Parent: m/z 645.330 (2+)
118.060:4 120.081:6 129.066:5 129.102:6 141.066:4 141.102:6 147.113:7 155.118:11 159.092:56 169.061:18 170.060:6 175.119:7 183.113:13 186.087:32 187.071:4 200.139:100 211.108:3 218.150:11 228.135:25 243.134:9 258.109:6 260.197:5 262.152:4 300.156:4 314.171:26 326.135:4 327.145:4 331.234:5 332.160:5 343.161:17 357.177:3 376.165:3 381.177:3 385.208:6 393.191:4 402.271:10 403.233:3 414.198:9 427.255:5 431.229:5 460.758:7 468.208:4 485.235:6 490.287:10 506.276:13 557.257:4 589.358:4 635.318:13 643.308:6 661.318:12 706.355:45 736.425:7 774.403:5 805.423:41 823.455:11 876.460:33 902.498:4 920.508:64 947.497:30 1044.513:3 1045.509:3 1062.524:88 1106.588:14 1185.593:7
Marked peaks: 175.119 = y1 | 262.152 = y2 | 393.191 = y3 | 506.276 = y4 | 635.318 = y5 | 706.355 = y6 | 805.423 = y7 | 876.460 = y8 | 947.497 = y9 | 1062.524 = y10 | 228.135 = b2 | 343.161 = b3 | 414.198 = b4 | 485.235 = b5 | 376.165 = y3-NH3 | 1044.513 = y10-H2O | 211.108 = b2-NH3 | 326.135 = b3-NH3 | 468.208 = b5-NH3 | 200.139 = a2 | 187.071 = internal DA | 243.134 = internal EI | 258.109 = internal DAA | 300.156 = internal IDA | 314.171 = internal AEI | 357.177 = internal DAAV | 1045.509 = y10-H2O isotope
Top hit: NIDAAVAEIMSR - 0.99
Modifications: none; Theoretical neutral mass: 1288.6445 Da; Explained intensity: 57%; Cleavages seen: 10 of 11; Observed mass: 1288.645 Da; Stretches of unproven order: N1-I2

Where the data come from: The protease here was trypsin. Data were collected with HCD fragmentation on Orbitrap Exploris 480.